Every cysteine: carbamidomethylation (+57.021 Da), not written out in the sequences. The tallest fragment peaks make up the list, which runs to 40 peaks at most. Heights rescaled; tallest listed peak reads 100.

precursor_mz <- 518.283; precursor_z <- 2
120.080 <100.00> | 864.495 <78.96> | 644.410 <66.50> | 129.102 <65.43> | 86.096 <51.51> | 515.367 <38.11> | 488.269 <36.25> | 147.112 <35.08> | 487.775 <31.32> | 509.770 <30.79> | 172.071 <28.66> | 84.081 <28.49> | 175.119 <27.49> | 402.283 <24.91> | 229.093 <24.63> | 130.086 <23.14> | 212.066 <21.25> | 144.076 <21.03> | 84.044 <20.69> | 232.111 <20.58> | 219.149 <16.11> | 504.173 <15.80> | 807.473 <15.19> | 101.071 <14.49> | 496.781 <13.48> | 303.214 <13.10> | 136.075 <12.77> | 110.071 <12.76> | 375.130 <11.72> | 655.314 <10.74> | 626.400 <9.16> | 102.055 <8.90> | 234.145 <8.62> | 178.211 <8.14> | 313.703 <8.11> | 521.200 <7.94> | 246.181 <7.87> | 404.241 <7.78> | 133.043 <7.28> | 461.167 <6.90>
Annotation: {"175.119": "y1", "402.283": "y3", "644.410": "y5", "807.473": "y6", "404.241": "y6²⁺", "626.400": "y5-H2O", "313.703": "y5-H2O²⁺", "84.044": "Imm-E-H2O", "84.081": "Imm-K-NH3", "86.096": "Imm-L/I", "102.055": "Imm-E", "136.075": "Imm-Y"}
Candidate peptides:
#1 (ac)-ANYLEKVR selected as M+1 (confidence 0.70)
#2 (ac)-AN(deam)YLEKVR (confidence 0.15)
Neutral mass: 1034.551 Da (M+1 peak)

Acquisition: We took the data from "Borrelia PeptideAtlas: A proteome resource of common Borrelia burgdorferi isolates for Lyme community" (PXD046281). Sample origin: Borreliella burgdorferi. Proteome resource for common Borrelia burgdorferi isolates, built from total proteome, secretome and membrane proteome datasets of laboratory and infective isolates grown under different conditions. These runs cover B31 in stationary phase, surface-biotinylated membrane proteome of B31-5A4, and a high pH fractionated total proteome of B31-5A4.